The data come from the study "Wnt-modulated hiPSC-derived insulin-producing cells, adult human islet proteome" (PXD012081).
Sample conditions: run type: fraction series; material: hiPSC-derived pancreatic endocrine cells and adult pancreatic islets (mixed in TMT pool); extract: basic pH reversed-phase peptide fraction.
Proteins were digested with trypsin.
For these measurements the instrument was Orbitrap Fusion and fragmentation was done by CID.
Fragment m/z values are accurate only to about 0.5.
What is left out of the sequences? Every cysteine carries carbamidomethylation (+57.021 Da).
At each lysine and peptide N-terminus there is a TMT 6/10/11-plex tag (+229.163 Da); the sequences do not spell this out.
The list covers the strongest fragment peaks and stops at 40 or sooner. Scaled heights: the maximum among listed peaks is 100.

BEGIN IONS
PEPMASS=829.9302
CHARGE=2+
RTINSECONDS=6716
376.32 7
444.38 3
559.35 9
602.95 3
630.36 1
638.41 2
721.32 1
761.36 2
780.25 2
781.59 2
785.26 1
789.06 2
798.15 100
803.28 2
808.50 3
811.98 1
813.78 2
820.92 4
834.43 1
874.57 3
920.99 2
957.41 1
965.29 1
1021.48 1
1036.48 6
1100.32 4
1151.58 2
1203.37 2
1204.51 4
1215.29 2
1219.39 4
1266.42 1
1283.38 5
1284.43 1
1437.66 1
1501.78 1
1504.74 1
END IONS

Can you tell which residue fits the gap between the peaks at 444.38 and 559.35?
Gap: 114.97 | Match: aspartate (D) | Residue mass: 115.03

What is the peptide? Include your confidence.
  VDDAMLM(+15.99)FDK (near certain)

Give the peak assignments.
376.32 (y1), 444.38 (b2), 559.35 (b3), 638.41 (y3), 761.36 (b5), 820.92 (precursor-H2O²⁺), 874.57 (b6), 1021.48 (b7), 1151.58 (b8-NH3), 1283.38 (b9), 1284.43 (b9 isotope)

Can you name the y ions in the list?
y1 and y3.

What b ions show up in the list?
b2, b3, b5, b6, b7 and b9.